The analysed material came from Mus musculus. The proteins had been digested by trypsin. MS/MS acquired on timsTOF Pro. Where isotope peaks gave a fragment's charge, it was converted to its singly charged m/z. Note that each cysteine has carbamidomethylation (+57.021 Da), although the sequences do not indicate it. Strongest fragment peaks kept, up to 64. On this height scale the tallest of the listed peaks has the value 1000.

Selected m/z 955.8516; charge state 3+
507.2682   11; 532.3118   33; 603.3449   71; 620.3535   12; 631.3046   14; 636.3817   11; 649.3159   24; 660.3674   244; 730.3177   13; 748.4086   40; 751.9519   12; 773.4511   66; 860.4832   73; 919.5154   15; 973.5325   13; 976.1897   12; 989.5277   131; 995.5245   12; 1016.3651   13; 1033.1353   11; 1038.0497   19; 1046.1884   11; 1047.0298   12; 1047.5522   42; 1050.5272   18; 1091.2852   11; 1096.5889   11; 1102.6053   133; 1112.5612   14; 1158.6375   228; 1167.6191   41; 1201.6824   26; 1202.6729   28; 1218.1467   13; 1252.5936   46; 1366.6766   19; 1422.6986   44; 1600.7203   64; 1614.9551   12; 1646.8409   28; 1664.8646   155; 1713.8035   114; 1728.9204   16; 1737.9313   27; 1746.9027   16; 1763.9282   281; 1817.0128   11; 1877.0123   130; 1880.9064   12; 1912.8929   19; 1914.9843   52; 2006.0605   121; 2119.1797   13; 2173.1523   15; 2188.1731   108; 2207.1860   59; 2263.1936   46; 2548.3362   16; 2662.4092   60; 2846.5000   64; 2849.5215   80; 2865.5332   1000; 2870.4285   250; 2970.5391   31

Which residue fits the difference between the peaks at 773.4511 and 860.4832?
Difference 87.0321, in line with serine (S) (residue mass 87.0320).

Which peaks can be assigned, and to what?
b15: 1763.9282
y7: 660.3674
b14: 1664.8646
y11: 1102.6053
y10: 989.5277
b16: 1877.0123
b17: 2006.0605
b19-18: 2188.1731
y9: 860.4832
y6: 603.3449
y8: 773.4511
b24: 2662.4092
b11: 1252.5936
b20: 2263.1936
b13: 1422.6986
b21(2+): 1167.6191
b6: 748.4086
y5: 532.3118
b14-18: 1646.8409
y12: 1201.6824
b18-18(2+): 1038.0497
b9: 1050.5272
b15-17: 1746.9027
y16: 1728.9204
b22(2+): 1218.1467
b5: 620.3535
b18(2+): 1047.0298
b4: 507.2682

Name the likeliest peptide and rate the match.
QHLQIQSSQSDLGK(gg)VIESLGATNLGK
Confidence in the match: 0.90

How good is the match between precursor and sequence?
The theoretical m/z is 955.8403, which gives an error of +11.8 ppm.

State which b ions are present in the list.
b4, b5, b6, b9, b11, b13, b14, b15, b16, b17, b18, b20, b21, b22 and b24.